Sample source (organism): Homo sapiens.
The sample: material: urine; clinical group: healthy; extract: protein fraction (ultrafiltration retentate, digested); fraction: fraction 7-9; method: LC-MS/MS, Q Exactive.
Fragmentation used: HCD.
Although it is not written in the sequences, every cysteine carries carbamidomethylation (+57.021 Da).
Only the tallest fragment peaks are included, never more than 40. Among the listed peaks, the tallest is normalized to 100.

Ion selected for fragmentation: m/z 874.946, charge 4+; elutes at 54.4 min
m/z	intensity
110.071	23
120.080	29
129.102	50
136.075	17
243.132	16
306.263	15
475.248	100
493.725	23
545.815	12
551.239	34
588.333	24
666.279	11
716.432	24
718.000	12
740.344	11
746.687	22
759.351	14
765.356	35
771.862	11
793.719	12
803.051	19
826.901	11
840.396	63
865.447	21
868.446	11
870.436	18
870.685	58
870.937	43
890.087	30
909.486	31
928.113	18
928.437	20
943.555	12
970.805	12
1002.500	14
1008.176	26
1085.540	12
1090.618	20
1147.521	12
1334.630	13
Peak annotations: 475.25 is y5 | 588.33 is y6 +L | 716.43 is y7 +K | 943.56 is y9 +NI | 1090.62 is y10 +F | 545.82 is y10²⁺ | 909.49 is y18²⁺ | 493.73 is b8²⁺ | 551.24 is b9²⁺ +D | 771.86 is b13²⁺ | 840.40 is b14²⁺ +H | 1147.52 is b21²⁺ | 765.36 is b21³⁺ | 803.05 is b22³⁺ +I | 1334.63 is b24²⁺ +FN | 890.09 is b24³⁺ | 1008.18 is b27³⁺ +IKL | 129.10 is y1-H2O | 870.44 is prec-H2O⁴⁺ | 870.69 is prec-NH3⁴⁺ | 110.07 is imm H | 120.08 is imm F | 870.94 is prec-NH3⁴⁺ iso1
Rank 1: SRPVRDCDDVLQTHPSGTQSGIFNIKLPGSSK - strong
Monoisotopic mass: 3495.7529 Da
Intensity explained: 74%
Observed mass: 3495.755 Da